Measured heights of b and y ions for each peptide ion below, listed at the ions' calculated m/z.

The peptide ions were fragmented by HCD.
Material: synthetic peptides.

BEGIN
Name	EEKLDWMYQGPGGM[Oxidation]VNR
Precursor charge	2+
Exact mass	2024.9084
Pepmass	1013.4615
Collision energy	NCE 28
175.119;11% = y1
289.162;11% = y2
387.187;11% = b3
500.271;33% = b4
615.298;56% = b5
746.361;44% = y7
801.378;22% = b6
803.383;100% = y8
884.419;33% = y15++
931.441;56% = y9
932.418;44% = b7
948.940;22% = y16++
1094.505;67% = y10
1095.482;44% = b8
1223.540;22% = b9
1225.545;33% = y11
1280.562;11% = b10
1411.625;33% = y12
1526.651;22% = y13
END

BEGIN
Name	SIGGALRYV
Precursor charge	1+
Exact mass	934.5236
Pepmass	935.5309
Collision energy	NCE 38
201.123;57% = b2
258.145;17% = b3
281.150;49% = y2
315.166;56% = b4
386.203;100% = b5
437.251;37% = y3
655.389;84% = b7
735.415;20% = y7
818.452;18% = b8
END

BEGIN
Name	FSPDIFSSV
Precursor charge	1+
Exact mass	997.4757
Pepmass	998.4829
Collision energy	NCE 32
205.118;20% = y2
235.108;54% = b2
292.150;8% = y3
439.219;10% = y4
447.187;64% = b4
552.303;7% = y5
560.271;100% = b5
707.340;22% = b6
764.383;48% = y7
794.372;9% = b7
END

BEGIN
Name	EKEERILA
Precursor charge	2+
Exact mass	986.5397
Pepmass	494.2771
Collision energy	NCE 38
203.139;7% = y2
258.145;2% = b2
336.669;2% = b5++
387.187;3% = b3
429.756;7% = y7++
449.753;2% = b7++
472.324;13% = y4
601.367;37% = y5
672.331;6% = b5
730.409;100% = y6
785.415;2% = b6
858.504;4% = y7
898.499;1% = b7
END

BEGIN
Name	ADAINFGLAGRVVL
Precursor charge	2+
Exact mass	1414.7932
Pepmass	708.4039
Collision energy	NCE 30
187.071;14% = b2
231.170;14% = y2
258.108;86% = b3
371.193;17% = b4
485.235;9% = b5
543.361;32% = y5
543.788;18% = b11++
614.398;53% = y6
632.304;9% = b6
727.482;23% = y7
784.504;100% = y8
931.572;50% = y9
1045.615;98% = y10
1158.699;10% = y11
1185.637;12% = b12
END